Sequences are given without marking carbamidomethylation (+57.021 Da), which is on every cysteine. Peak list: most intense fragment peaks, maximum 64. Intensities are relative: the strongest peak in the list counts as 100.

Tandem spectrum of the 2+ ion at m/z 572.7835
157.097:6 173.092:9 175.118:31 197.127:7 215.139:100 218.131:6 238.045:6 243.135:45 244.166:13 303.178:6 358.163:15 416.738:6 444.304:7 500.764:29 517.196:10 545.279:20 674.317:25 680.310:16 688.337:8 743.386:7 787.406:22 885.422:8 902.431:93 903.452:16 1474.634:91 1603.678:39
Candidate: LEDLENQQR, probability 99%
Mods: none; Calculated mass: 1143.5520 Da; Error: +0.4 ppm; Share of listed intensity explained: 56%; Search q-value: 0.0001; From protein: Exocyst complex component 2 (sec-5, Q22706); Stretches of unproven order: L1-E2, N6-Q7
Peak assignments: 175.118 = y1; 303.178 = y2; 545.279 = y4; 674.317 = y5; 787.406 = y6; 902.431 = y7; 243.135 = b2; 358.163 = b3; 215.139 = a2

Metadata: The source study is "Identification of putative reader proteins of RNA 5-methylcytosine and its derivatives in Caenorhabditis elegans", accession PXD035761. The sample under study is from Caenorhabditis elegans. Protein digestion was performed with trypsin. Tandem mass spectra were obtained on Q Exactive. Processing: isotope clusters collapsed and converted to charge 1; other peaks left as measured.